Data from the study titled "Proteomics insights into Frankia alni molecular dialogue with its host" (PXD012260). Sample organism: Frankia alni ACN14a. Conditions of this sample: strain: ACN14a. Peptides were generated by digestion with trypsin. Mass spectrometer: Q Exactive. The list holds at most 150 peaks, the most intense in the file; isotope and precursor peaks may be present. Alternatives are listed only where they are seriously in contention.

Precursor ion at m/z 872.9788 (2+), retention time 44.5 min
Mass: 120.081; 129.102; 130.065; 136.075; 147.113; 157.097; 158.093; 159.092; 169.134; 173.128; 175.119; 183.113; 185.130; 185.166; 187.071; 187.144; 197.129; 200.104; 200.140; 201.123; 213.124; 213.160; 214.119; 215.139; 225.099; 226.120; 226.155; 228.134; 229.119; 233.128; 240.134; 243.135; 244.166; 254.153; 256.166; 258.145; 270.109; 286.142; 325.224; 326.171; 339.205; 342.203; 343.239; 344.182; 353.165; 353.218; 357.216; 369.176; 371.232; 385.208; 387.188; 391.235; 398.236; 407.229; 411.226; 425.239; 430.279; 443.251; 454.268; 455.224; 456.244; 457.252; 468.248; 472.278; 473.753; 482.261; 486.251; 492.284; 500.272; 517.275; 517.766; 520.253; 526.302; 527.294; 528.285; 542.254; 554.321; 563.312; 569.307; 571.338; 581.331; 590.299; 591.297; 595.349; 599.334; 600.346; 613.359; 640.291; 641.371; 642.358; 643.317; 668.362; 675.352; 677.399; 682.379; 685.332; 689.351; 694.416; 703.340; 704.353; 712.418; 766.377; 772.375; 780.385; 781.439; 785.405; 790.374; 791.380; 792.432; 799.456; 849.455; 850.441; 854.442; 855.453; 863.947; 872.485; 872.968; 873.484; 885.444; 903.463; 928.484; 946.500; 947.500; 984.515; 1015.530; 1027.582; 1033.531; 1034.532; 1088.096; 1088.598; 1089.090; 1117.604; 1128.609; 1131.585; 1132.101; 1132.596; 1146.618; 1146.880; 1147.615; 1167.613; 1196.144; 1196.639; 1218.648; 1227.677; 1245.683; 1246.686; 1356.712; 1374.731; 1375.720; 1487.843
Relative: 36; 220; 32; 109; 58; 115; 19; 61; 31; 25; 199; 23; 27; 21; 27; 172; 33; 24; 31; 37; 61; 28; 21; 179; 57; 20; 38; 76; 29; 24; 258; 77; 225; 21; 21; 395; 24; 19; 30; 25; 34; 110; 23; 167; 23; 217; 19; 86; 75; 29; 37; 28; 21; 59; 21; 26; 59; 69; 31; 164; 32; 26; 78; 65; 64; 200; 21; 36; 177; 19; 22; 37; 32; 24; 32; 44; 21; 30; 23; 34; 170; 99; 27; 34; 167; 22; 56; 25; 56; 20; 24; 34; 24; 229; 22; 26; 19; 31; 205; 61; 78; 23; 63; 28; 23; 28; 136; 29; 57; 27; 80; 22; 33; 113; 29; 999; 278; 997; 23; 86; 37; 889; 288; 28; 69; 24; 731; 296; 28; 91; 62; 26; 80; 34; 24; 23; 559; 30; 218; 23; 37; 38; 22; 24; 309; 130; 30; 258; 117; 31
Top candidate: GVTIEVLSPGDGKTFPK, probability 99%
Modifications: none
Calculated monoisotopic mass: 1743.9407 Da
Share of listed intensity explained: 57%
Bond coverage: 14 of 16
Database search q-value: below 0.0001
Protein: Peptidyl-prolyl cis-trans isomerase (fklB, Q0RKE4)
Species: Frankia alni
Measured neutral mass: 1743.943 Da
Peaks accounted for: 120.081 [imm F], 129.102 [a2], 147.113 [y1], 157.097 [b2], 173.128 [int VT-CO], 183.113 [int VT-H2O], 185.166 [int VL-CO], 187.144 [int TI-CO], 197.129 [int TI-H2O], 201.123 [int VT], 213.160 [int VL], 215.139 [int TI], 226.155 [y2-H2O], 229.119 [int EV], 240.134 [b3-H2O], 243.135 [int IE], 244.166 [y2], 258.145 [b3], 270.109 [int PGD], 326.171 [int TIE-H2O], 342.203 [int IEV], 344.182 [int TIE], 353.218 [b4-H2O], 371.232 [b4], 391.235 [y3], 443.251 [int VTIE], 455.224 [int PGDGK], 472.278 [a5], 473.753 [y9^2+], 482.261 [b5-H2O], 492.284 [y4], 500.272 [b5], 517.275 [y10^2+], 581.331 [b6-H2O], 599.334 [b6], 677.399 [y6], 694.416 [b7-H2O], 712.418 [b7], 781.439 [b8-H2O], 792.432 [y7], 799.456 [b8], 849.455 [y8], 928.484 [y9-H2O], 946.500 [y9], 947.500 [y9 isotope], 1015.530 [y10-H2O], 1033.531 [y10], 1034.532 [y10 isotope], 1128.609 [y11-H2O], 1146.618 [y11], 1147.615 [y11 isotope], 1227.677 [y12-H2O], 1245.683 [y12], 1246.686 [y12 isotope], 1356.712 [y13-H2O], 1374.731 [y13]